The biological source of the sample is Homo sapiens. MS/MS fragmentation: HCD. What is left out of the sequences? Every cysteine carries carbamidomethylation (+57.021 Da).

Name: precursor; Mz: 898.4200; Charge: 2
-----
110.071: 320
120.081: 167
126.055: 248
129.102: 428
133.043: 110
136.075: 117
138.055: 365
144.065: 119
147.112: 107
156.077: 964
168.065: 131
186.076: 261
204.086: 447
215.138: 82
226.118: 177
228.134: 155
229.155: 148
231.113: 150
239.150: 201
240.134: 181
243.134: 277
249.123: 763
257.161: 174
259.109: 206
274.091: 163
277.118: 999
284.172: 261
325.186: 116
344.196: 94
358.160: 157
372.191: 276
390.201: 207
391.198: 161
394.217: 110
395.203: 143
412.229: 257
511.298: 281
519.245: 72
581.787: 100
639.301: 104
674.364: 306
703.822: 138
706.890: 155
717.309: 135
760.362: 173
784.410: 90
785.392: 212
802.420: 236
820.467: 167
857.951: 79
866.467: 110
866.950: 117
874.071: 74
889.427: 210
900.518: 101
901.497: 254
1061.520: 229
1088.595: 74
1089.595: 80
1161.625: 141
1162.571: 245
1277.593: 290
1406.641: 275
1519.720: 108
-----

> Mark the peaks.
156.077 y1 +H, 284.172 y2 +K, 412.229 y3 +Q, 511.298 y4 +V, 674.364 y5 +Y, 802.420 y6 +Q, 901.497 y7 +V, 1061.520 y8 +C, 1162.571 y9 +T, 581.787 y9(2+), 1277.593 y10 +D, 639.301 y10(2+), 1406.641 y11 +E, 703.822 y11(2+), 1519.720 y12 +L, 760.362 y12(2+), 277.118 b2 +EF, 390.201 b3 +L, 519.245 b4 +E, 394.217 y3-18, 395.203 y3-17, 785.392 y6-17, 259.109 b2-18, 372.191 b3-18, 717.309 b6-18, 249.123 a2, 215.138 LE-28 internal, 228.134 VQ internal, 243.134 LE internal, 257.161 QK internal, 358.160 LED internal, 391.198 VQY internal, 110.071 immonium H, 120.081 immonium F, 133.043 immonium C(cam), 136.075 immonium Y

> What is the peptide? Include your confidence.
EFLEDTCVQYVQKH (confidence 0.99)

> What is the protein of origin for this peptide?
Endothelial protein C receptor (PROCR, Q9UNN8), residues 180 to 193.